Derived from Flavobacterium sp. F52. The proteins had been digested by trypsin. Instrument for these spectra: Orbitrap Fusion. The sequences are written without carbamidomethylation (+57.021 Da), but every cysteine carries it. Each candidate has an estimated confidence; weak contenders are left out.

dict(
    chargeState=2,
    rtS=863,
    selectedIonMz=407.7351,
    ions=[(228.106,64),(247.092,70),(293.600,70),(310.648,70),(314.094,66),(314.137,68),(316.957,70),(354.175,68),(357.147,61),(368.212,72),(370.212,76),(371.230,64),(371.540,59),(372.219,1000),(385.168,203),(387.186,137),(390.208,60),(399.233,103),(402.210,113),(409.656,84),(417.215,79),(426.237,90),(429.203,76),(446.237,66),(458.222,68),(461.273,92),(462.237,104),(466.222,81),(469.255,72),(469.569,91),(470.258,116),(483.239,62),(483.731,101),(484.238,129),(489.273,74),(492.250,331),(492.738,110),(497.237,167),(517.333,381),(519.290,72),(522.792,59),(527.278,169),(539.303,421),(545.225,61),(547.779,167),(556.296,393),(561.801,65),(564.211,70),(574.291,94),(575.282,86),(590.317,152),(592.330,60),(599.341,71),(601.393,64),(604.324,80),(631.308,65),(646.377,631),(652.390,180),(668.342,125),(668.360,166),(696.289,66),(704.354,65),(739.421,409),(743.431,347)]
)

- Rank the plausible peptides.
  APESAVIK
How sure: 98%

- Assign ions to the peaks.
  internal SAVI: 371.23
y_7^2: 372.22
b_4: 385.17
internal ESAV: 387.19
internal PESAV: 484.24
y_5: 517.33
y_6: 646.38
b_7: 668.36
y_7: 743.43

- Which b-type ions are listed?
  b4 and b7.

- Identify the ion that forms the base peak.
  Ion: y_7^2. m/z: 372.219. Corresponds to the last 7 residues (PESAVIK), charge 2+.

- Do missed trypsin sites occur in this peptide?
  It has none.

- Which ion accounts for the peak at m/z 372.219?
  The peak at m/z 372.219 belongs to y_7^2, i.e. the last 7 residues (PESAVIK), charge 2+.